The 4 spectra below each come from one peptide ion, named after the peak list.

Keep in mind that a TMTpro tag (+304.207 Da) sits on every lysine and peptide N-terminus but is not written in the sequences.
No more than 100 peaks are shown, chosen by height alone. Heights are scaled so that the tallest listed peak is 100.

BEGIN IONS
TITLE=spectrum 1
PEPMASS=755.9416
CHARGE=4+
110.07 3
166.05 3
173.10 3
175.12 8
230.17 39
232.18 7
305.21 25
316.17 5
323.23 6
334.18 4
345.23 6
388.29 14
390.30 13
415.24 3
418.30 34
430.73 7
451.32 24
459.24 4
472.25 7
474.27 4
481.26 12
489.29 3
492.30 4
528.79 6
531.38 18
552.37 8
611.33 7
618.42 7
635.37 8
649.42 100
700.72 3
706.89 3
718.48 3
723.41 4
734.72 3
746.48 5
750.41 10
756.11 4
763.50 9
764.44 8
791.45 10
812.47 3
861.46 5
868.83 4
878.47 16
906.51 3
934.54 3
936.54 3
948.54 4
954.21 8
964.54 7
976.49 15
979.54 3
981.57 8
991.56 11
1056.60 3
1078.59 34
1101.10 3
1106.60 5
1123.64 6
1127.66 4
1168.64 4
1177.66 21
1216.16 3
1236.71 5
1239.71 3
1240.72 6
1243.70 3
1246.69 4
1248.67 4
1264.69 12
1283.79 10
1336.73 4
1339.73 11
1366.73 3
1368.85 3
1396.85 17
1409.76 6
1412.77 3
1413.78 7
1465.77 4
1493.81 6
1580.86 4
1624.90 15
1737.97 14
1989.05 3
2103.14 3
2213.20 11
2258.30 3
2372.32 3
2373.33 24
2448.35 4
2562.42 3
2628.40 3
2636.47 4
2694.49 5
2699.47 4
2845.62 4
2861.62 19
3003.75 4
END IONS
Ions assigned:
- 451.32: y1 +K
- 552.37: y2 +T
- 649.42: y3 +P
- 764.44: y4 +D
- 1283.79: y6 +SK
- 1624.90: y9 +PED
- 418.30: b1 +I
- 531.38: b2 +L
- 618.42: b3 +S
- 746.48: b4 +Q
- 964.54: b5 +W[Dioxidation]
- 1396.85: b6 +K
- 1737.97: b9 +PED
- 2372.32: b12 +SKD
- 791.45: b12^3+
- 1177.66: b12-H2O^2+
- 390.30: a1
- 718.48: a4
- 936.54: a5
- 1368.85: a6
- 635.37: int. DSK
- 976.49: int. PEDSKD
- 305.21: whole tag
Best hit: ILSQW[Dioxidation]KPEDSKDPTK (very likely, 90%)

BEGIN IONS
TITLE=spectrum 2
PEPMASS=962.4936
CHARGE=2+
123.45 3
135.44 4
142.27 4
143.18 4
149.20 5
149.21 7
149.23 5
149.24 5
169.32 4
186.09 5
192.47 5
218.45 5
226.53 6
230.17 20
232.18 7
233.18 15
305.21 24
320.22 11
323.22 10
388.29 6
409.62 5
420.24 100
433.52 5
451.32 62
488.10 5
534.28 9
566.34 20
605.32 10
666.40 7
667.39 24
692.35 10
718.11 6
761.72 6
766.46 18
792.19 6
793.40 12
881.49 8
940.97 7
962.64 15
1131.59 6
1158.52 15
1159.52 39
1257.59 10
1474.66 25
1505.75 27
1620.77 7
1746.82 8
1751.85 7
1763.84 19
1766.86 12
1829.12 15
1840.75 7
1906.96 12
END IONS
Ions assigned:
- 451.32: y1 +K
- 566.34: y2 +D
- 667.39: y3 +T
- 766.46: y4 +V
- 881.49: y5 +D
- 1131.59: y7 +SY
- 420.24: b1 +N[Deamidated]
- 534.28: b2 +N
- 605.32: b3 +A
- 692.35: b4 +S
- 793.40: b5 +T
- 1158.52: b8 +SYD
- 1257.59: b9 +V
- 186.09: int. NA
- 305.21: whole tag
Best hit: N[Deamidated]NASTSYDVTDK (near certain, 98%)

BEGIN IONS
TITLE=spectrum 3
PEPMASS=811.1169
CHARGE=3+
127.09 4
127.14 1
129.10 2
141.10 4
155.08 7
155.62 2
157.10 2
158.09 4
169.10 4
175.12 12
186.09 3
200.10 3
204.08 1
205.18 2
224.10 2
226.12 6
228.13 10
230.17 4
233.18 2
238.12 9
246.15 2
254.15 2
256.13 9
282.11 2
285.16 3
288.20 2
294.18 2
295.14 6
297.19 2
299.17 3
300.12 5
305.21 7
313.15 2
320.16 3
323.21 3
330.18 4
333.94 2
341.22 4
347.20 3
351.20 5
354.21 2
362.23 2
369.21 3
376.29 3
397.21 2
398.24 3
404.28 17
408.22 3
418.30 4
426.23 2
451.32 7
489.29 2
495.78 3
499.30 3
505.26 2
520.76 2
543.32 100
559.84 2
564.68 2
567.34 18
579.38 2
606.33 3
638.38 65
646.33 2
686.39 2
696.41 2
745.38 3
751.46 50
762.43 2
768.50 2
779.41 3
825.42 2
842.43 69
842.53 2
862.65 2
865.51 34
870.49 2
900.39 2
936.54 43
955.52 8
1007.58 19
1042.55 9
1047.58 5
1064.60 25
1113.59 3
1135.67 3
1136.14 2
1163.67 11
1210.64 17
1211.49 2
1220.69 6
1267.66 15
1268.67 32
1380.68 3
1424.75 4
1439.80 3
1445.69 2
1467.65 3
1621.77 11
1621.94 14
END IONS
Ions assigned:
- 175.12: y1 +R
- 246.15: y2 +A
- 347.20: y3 +T
- 543.32: y5 +PV
- 745.38: y7 +SD
- 842.43: y8 +P
- 955.52: y9 +L
- 1042.55: y10 +S
- 1113.59: y11 +A
- 1210.64: y12 +P
- 1267.66: y13 +G
- 404.28: b1 +V
- 567.34: b2 +Y
- 638.38: b3 +A
- 751.46: b4 +I
- 865.51: b5 +N
- 936.54: b6 +A
- 1007.58: b7 +A
- 1064.60: b8 +G
- 1163.67: b9 +V
- 1220.69: b10 +G
- 158.09: y1-NH3
- 330.18: y3-NH3
- 1047.58: b8-NH3
- 376.29: a1
- 1135.67: a9
- 127.09: int. GP-CO
- 129.10: int. GV-CO
- 141.10: int. PA-CO
- 155.08: int. GP
- 157.10: int. GV
- 169.10: int. PA
- 186.09: int. NA
- 200.10: int. AAG
- 226.12: int. GPA
- 228.13: int. IN
- 238.12: int. PAS-H2O
- 254.15: int. VGP
- 256.13: int. PAS
- 282.11: int. PSD-H2O
- 285.16: int. AGVG
- 299.17: int. AIN
- 300.12: int. PSD
- 313.15: int. GPAS
- 369.21: int. PASL
- 305.21: whole tag
- 127.14: tag reporter
- 1268.67: y13 M+1
Best hit: VYAINAAGVGPASLPSDPVTAR isolated at M+1 (near certain, 99%)

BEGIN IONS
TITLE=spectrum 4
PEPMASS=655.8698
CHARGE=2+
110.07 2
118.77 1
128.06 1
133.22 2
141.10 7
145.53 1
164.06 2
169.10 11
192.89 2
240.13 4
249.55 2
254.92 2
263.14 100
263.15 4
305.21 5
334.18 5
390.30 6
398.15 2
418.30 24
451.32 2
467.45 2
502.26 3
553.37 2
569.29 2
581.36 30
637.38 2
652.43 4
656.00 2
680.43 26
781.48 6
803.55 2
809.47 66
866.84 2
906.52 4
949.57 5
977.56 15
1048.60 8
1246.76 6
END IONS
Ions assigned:
- 263.14: y2 +PF
- 334.18: y3 +A
- 502.26: y5 +PA
- 418.30: b1 +L
- 581.36: b2 +Y
- 680.43: b3 +V
- 809.47: b4 +E
- 906.52: b5 +P
- 977.56: b6 +A
- 1048.60: b7 +A
- 390.30: a1
- 553.37: a2
- 652.43: a3
- 781.48: a4
- 949.57: a6
- 141.10: int. PA-CO
- 169.10: int. PA
- 240.13: int. PAA
- 305.21: whole tag
Best hit: LYVEPAAPF (near certain, 99%)

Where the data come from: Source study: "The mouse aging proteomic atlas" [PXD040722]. Material from Mus musculus was analysed. Digestion protease: trypsin. The data come from Orbitrap Fusion Lumos.